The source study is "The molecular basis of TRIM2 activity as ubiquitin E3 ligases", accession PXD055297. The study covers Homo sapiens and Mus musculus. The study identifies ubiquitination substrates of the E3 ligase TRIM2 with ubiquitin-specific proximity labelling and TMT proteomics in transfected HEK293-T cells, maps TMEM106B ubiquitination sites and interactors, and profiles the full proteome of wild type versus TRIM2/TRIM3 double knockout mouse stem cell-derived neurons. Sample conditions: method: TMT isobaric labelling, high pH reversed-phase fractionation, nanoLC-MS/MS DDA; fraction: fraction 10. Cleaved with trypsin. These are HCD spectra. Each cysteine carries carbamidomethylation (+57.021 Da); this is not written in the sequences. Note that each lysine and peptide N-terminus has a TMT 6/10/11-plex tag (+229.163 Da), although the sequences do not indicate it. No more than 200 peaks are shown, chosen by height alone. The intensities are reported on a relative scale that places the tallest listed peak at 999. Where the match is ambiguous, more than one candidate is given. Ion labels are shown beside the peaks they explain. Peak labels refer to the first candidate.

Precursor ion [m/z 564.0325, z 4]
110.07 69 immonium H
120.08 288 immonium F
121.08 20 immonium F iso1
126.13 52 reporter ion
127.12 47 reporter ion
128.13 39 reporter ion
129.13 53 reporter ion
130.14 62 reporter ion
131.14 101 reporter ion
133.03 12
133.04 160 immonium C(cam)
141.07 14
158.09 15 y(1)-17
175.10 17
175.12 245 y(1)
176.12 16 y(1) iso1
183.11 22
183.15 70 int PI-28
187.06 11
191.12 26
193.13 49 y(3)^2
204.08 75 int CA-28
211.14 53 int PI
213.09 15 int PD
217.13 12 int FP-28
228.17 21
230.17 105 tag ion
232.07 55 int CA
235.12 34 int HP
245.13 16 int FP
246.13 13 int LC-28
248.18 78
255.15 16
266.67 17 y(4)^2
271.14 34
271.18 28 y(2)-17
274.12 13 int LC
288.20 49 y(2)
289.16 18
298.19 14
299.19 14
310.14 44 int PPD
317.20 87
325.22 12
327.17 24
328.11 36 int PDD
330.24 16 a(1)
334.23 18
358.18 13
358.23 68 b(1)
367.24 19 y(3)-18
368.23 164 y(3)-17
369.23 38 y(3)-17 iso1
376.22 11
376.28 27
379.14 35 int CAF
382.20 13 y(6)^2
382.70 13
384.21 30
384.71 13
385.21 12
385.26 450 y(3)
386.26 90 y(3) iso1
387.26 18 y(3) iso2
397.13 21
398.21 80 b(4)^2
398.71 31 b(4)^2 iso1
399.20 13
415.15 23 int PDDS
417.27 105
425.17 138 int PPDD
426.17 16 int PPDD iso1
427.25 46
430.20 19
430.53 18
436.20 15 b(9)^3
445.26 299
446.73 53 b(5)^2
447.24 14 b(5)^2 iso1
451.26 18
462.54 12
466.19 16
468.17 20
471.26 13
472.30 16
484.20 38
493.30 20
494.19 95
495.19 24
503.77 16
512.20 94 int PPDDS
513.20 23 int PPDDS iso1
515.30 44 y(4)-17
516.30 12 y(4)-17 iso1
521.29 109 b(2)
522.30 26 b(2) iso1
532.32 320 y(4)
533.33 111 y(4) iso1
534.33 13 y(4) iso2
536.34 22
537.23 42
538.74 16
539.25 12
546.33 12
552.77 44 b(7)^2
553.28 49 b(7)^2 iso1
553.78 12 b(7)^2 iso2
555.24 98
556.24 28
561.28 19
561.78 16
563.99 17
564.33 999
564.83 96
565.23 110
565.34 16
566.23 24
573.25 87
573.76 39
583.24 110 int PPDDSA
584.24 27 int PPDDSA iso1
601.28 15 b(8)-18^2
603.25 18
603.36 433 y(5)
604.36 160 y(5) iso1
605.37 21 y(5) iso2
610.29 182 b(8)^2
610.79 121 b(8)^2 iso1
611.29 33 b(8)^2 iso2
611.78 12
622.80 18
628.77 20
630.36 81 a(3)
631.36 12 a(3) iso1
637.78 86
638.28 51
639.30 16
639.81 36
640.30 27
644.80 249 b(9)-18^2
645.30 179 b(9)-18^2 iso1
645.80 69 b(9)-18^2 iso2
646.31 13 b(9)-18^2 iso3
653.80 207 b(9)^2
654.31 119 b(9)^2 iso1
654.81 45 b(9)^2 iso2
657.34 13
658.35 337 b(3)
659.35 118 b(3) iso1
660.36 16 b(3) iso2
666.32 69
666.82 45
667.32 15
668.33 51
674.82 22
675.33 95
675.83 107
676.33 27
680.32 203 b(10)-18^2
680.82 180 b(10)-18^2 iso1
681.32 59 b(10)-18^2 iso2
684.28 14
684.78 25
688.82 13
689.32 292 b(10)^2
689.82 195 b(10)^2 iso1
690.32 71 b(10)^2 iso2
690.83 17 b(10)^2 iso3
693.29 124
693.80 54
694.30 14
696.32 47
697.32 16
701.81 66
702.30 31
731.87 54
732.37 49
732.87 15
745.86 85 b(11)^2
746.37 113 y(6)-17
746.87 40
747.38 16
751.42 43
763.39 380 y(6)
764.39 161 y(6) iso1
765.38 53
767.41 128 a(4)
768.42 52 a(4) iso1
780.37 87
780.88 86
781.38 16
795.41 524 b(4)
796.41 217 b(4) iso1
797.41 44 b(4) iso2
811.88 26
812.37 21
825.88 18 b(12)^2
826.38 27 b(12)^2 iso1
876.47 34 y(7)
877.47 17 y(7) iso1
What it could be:
* QYHHPPDDSALCAFPIR	99%
Modifications: only the fixed ones | Elemental formula: C98[13C]4H150N27[15N]O28S | Theoretical neutral mass: 2252.1000 Da | Backbone bonds with an ion: 15 of 16 | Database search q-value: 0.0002 | Precursor neutral mass: 2252.101 Da | Order not shown by the fragments: P6-D7